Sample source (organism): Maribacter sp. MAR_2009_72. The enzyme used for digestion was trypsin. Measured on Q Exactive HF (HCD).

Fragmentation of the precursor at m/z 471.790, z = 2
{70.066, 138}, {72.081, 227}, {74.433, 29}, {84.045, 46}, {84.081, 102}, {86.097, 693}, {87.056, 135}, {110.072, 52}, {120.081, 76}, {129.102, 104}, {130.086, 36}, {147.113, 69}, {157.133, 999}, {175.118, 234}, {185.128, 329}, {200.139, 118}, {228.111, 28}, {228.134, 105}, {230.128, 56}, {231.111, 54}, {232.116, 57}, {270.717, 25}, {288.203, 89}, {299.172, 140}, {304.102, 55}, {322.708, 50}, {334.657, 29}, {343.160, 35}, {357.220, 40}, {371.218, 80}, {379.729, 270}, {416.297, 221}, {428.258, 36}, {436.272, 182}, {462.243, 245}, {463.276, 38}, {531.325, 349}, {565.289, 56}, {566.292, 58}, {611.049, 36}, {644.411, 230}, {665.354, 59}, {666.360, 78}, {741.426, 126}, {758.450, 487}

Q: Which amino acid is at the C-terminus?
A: Arginine, written R.

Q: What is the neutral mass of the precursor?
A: 941.565 Da, the result of (m/z minus 1.00728) times 2.

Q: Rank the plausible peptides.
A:
1. ALNLDKLR: confident, 99%

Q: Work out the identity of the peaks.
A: 157.133 a2, 86.097 imm. L/I, 758.450 y6, 531.325 y4, 185.128 b2, 379.729 y6^2, 175.118 y1, 644.411 y5, 416.297 y3, 436.272 y7^2, 299.172 b3, 87.056 imm. N, 741.426 y6-17, 200.139 internal LN-28, 228.134 internal LN, 84.081 imm. K-17, 288.203 y2, 371.218 y6-17^2, 322.708 y5^2, 463.276 prec-17^2, 343.160 internal NLD

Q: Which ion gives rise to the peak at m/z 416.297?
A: Identity of m/z 416.297: y3 - the last 3 residues (KLR), charge 1+.

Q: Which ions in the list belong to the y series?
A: y1, y2, y3, y4, y5, y6 and y7.

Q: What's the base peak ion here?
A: The ion observed at m/z 157.133 is a2. It represents the first 2 residues (AL), charge 1+, minus CO.

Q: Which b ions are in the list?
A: b2 and b3.